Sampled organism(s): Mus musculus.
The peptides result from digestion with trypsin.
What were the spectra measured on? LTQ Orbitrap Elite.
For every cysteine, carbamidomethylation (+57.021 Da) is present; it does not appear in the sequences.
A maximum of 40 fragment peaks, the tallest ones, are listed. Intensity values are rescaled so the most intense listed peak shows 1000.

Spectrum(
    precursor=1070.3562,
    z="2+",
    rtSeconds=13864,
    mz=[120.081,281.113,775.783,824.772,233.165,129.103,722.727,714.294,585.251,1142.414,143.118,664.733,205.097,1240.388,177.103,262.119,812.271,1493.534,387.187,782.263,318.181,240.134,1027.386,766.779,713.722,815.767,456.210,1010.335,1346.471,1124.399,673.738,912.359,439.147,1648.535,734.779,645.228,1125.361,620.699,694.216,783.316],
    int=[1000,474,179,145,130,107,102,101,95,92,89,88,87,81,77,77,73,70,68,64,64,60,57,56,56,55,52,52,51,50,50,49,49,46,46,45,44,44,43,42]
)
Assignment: KEES(ph)EES(ph)EDDM(ox)GFGLFD
Confidence in the match: secure
Close rivals: none found
PTMs: phosphorylation on S4, phosphorylation on S7 and oxidation on M11
Elemental formula: C82H120N18O43P2S
Monoisotopic mass: 2138.6953 Da
Precursor error: +1.2 ppm
Protein: Large ribosomal subunit protein P1 (Rplp1, P47955)
Location: 98-114
Organism: Mus musculus
Peaks accounted for: 281.113 (y2); 387.187 (b3); 812.271 (b6); 240.134 (b2-H2O); 456.210 (b4-H3PO4); 585.251 (b5-H3PO4); 714.294 (b6-H3PO4); 1010.335 (b8-H3PO4); 1125.361 (b9-H3PO4); 1240.388 (b10-H3PO4); 620.699 (b10-H3PO4 2+); 694.216 (b11-H3PO4 2+); 722.727 (b12-H3PO4 2+); 1648.535 (b14-H3PO4); 824.772 (b14-H3PO4 2+); 177.103 (GF-CO internal); 205.097 (GF internal); 262.119 (GFG internal); 318.181 (FGL internal); 120.081 (F immonium)